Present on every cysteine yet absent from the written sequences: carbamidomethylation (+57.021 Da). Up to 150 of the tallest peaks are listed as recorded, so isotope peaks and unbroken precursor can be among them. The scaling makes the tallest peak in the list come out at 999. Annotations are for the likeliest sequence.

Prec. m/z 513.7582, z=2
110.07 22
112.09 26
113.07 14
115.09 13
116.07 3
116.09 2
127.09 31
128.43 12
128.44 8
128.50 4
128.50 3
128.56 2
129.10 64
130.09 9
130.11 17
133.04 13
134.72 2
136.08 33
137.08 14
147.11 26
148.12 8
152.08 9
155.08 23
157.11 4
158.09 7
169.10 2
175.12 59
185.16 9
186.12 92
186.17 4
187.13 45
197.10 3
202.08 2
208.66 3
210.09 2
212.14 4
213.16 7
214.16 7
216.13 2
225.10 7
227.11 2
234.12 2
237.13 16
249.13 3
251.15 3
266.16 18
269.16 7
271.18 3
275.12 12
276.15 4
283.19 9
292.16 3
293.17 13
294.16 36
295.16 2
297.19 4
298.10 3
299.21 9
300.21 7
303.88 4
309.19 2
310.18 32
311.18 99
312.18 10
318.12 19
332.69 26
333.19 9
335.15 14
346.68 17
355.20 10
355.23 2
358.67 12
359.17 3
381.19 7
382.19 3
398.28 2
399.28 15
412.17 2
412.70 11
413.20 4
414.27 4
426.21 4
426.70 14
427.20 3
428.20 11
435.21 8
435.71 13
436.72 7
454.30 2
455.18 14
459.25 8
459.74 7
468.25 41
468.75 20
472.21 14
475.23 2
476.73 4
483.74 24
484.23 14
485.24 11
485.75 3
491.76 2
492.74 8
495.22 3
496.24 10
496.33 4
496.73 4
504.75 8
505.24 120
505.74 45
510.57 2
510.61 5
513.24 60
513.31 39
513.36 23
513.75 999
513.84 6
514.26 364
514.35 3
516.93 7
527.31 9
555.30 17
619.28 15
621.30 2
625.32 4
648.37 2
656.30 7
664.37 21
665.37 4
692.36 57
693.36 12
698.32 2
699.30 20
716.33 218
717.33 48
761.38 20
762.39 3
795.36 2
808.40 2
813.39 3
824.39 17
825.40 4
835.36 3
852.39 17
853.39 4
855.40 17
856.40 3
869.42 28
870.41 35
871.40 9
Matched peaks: 110.07 (imm. H), 112.09 (imm. R-NH3), 127.09 (a2), 133.04 (imm. C(cam)), 155.08 (b2), 157.11 (y1-H2O), 158.09 (y1-NH3), 175.12 (y1), 283.19 (a3), 293.17 (b3-H2O), 294.16 (b3-NH3), 295.16 (b3-NH3 M+1), 298.10 (HC internal), 311.18 (b3), 312.18 (b3 M+1), 318.12 (y2-NH3), 335.15 (y2), 346.68 (b6++), 358.67 (y5++), 359.17 (y5++ M+1), 382.19 (PFH internal), 426.70 (b7++), 427.20 (b7++ M+1), 428.20 (y6-NH3++), 436.72 (y6++), 455.18 (y3-NH3), 472.21 (y3), 476.73 (y7-NH3++), 485.24 (y7++), 485.75 (y7++ M+1), 504.75 (parent-H2O++), 505.24 (parent-NH3++), 505.74 (parent-NH3++ M+1), 513.75 (parent++), 514.26 (parent++ M+1), 527.31 (a5), 555.30 (b5), 619.28 (y4), 664.37 (a6), 665.37 (a6 M+1), 692.36 (b6), 693.36 (b6 M+1), 699.30 (y5-NH3), 716.33 (y5), 717.33 (y5 M+1), 824.39 (a7), 825.40 (a7 M+1), 835.36 (b7-NH3), 852.39 (b7), 855.40 (y6-NH3), 856.40 (y6-NH3 M+1)
Likeliest peptide: GPRPFHCR
Confidence in the match: 0.99
Runners-up: none
Mods: only the fixed ones
Elemental formula: C44H67N17O10S
Calculated monoisotopic mass: 1025.4978 Da
Error: +4.0 ppm
Matched intensity: 70%
Backbone bonds with an ion: 7 of 7
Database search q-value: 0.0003
Protein: Histidine-rich glycoprotein (HRG, P04196)
Protein positions: 446-453
Organism: Homo sapiens

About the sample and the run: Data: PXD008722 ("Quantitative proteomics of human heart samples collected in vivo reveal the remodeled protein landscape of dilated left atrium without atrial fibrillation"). This sample is of Homo sapiens origin. Conditions of this sample: material: right atrium biopsy; clinical group: mitral valve regurgitation; fraction: 10. Enzyme used for proteolysis: trypsin. Mass spectrometer Q Exactive, fragmentation HCD.